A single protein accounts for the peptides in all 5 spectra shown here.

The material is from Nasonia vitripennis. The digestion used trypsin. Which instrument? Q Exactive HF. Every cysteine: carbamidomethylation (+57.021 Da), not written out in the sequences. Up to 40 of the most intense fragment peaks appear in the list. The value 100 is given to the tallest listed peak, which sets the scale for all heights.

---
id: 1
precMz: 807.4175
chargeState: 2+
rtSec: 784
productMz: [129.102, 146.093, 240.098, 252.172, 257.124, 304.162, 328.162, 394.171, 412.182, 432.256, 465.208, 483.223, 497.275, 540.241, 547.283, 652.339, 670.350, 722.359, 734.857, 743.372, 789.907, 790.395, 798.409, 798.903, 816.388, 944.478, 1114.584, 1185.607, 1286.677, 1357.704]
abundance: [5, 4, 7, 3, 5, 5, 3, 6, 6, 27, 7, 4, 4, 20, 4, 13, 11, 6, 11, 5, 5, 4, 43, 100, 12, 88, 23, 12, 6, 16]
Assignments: 432.26 (y3 +ERK) | 547.28 (y4 +D) | 790.40 (y6 +KD) | 944.48 (y8 +PG) | 1114.58 (y10 +GI) | 1286.68 (y12 +TA) | 1357.70 (y13 +A) | 257.12 (b2 +QQ) | 328.16 (b3 +A) | 670.35 (b7) | 129.10 (y1-H2O) | 240.10 (b2-NH3) | 412.18 (b4-NH3) | 483.22 (b5-NH3) | 540.24 (b6-NH3) | 652.34 (b7-H2O) | 798.41 (p-H2O^2+) | 798.90 (p-NH3^2+)
What it could be: {"QQATAGIPGKDDERK": "confident"}

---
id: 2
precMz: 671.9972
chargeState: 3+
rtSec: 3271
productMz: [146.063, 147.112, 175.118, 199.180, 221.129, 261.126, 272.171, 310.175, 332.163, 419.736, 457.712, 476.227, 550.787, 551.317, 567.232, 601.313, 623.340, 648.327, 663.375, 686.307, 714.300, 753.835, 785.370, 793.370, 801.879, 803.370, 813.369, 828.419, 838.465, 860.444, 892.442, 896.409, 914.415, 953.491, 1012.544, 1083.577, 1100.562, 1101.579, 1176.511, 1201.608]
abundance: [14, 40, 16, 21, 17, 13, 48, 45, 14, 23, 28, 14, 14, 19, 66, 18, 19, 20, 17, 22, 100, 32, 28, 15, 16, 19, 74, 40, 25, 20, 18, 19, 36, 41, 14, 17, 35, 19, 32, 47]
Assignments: 147.11 (y1 +K) | 310.18 (y2 +Y) | 623.34 (y5 +DVV) | 838.47 (y7 +SK) | 419.74 (y7^2+) | 953.49 (y8 +D) | 1100.56 (y9 +F) | 550.79 (y9^2+) | 1201.61 (y10 +T) | 601.31 (y10^2+) | 567.23 (b4) | 714.30 (b5 +F) | 813.37 (b6 +V) | 914.42 (b7 +T) | 457.71 (b7^2+) | 1176.51 (b9 +FD) | 753.84 (b12^2+ +SKD) | 803.37 (b13^2+ +V) | 896.41 (b7-H2O) | 686.31 (a5) | 785.37 (a6)
What it could be: {"RSYCFVTFDSKDVVYK": "confident"}

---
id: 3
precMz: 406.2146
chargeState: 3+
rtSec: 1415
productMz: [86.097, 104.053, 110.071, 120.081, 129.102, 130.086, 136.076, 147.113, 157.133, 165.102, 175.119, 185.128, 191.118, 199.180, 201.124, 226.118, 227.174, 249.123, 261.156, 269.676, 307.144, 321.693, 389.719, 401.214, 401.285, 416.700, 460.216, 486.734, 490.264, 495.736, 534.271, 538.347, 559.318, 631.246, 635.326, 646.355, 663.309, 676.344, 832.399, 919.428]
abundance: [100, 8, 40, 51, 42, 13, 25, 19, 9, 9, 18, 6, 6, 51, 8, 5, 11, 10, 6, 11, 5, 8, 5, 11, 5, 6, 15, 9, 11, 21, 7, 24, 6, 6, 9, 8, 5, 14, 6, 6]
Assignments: 147.11 (y1 +K) | 261.16 (y2 +N) | 832.40 (y7) | 416.70 (y7^2+) | 919.43 (y8 +S) | 460.22 (y8^2+) | 495.74 (y9^2+ +A) | 227.17 (b2 +LL) | 129.10 (y1-H2O) | 130.09 (y1-NH3) | 486.73 (y9-H2O^2+) | 676.34 (b7-H2O) | 199.18 (a2) | 157.13 (int. LA-CO) | 185.13 (int. LA) | 86.10 (imm. L/I) | 110.07 (imm. H) | 136.08 (imm. Y)
What it could be: {"LLASGDHYVNK": "confident"}

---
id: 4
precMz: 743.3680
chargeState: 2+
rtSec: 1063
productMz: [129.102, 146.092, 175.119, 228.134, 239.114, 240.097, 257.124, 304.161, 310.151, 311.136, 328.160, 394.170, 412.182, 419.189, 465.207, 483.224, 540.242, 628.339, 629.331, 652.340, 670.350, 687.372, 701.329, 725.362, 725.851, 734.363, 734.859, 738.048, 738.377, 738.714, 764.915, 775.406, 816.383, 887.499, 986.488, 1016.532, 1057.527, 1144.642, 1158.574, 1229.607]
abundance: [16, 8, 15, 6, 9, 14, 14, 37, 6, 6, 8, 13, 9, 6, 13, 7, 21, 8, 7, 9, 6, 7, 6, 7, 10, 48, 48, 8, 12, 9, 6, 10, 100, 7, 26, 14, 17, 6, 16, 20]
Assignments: 175.12 (y1 +R) | 304.16 (y2 +E) | 419.19 (y3 +D) | 816.38 (y7) | 986.49 (y9 +GI) | 1057.53 (y10 +A) | 1158.57 (y11 +T) | 1229.61 (y12 +A) | 257.12 (b2 +QQ) | 328.16 (b3 +A) | 670.35 (b7) | 239.11 (b2-H2O) | 240.10 (b2-NH3) | 310.15 (b3-H2O) | 311.14 (b3-NH3) | 412.18 (b4-NH3) | 483.22 (b5-NH3) | 540.24 (b6-NH3) | 652.34 (b7-H2O) | 734.36 (p-H2O^2+) | 734.86 (p-NH3^2+)
What it could be: {"QQATAGIPGKDDER": "confident"}

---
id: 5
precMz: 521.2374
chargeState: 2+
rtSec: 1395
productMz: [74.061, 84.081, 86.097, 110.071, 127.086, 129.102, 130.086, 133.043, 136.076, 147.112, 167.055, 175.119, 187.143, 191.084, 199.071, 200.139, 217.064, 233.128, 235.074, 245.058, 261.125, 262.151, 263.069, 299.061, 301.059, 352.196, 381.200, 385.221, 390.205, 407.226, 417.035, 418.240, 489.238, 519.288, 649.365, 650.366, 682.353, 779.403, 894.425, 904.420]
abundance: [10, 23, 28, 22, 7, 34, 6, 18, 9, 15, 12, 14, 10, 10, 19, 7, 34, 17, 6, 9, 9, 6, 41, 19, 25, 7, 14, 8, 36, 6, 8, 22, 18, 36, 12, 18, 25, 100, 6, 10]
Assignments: 175.12 (y1 +R) | 262.15 (y2 +S) | 418.24 (y4 +GV) | 519.29 (y5 +T) | 682.35 (y6 +Y) | 779.40 (y7 +P) | 390.21 (y7^2+) | 894.43 (y8 +D) | 263.07 (b2 +M(ox)D) | 381.20 (y7-H2O^2+) | 199.07 (b2-CH4SO) | 245.06 (b2-H2O) | 235.07 (a2) | 489.24 (p-CH4SO^2+) | 233.13 (int. PY-CO) | 261.13 (int. PY) | 74.06 (imm. T) | 136.08 (imm. Y)
What it could be: {"M(ox)DPYTGVSR": "confident"}

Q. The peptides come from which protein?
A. RRM domain-containing protein (100119193, A0A7M7H8J1).

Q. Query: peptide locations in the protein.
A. QQATAGIPGKDDER (142-155), QQATAGIPGKDDERK (142-156), MDPYTGVSR (188-196), LLASGDHYVNK (212-222), RSYCFVTFDSKDVVYK (278-293).

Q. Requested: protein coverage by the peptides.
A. Coverage 13% (51/392 residues).